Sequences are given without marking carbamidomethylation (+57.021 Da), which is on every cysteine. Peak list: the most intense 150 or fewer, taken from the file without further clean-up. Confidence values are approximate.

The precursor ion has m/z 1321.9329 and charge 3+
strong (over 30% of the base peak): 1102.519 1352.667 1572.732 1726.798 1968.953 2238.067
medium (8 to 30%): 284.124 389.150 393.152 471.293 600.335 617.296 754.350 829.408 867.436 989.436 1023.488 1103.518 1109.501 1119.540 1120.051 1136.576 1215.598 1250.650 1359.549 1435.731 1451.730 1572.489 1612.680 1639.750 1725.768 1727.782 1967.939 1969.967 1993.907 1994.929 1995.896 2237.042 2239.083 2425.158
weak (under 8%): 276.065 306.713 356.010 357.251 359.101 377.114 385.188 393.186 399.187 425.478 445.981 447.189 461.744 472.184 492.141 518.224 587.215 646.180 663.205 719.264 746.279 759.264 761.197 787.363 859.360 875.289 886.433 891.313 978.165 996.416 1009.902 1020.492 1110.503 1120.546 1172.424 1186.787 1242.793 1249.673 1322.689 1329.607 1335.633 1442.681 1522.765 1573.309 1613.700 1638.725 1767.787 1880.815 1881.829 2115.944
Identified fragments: 276.065: int(DC), 284.124: int(PGE), 357.251: y3+, 359.101: int(DCT-H2O), 377.114: int(DCT), 385.188: int(WPT), 389.150: b3+, 447.189: int(PGEY), 471.293: y4+, 472.184: b4-H2O+, 492.141: int(DCTD), 518.224: int(PGEYA), 587.215: b5-H2O+, 600.335: y5+, 617.296: int(PGEYAV), 719.264: b6+, 759.264: b7-NH3+, 829.408: y7+, 891.313: b8+, 989.436: y8+, 1020.492: y18++, 1102.519: y9+, 1103.518: y9+ M+1, 1119.540: y20++, 1120.051: y20++ M+1, 1120.546: y20++ M+2, 1215.598: y10+, 1335.633: y11-NH3+, 1352.667: y11+, 1359.549: b14-H2O+, 1451.730: y12+, 1522.765: y13+, 1968.953: y17+, 1969.967: y17+ M+1, 2238.067: y20+, 2239.083: y20+ M+1
Suggested sequence: IDCTDNGDGSATVAYWPTAPGEYAVHILCNDENIPK 90%
Formula: C171H255N45O60S2; Calculated mass: 3962.7727 Da; Error: +1.0 ppm; Share of listed intensity explained: 51%; Backbone bonds with an ion: 16 of 35; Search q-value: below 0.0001

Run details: The analysed material came from Schistosoma mansoni. Experimental condition: material: esophageal fragment; time: adult, 45 days after mouse infection. The sample was digested using trypsin.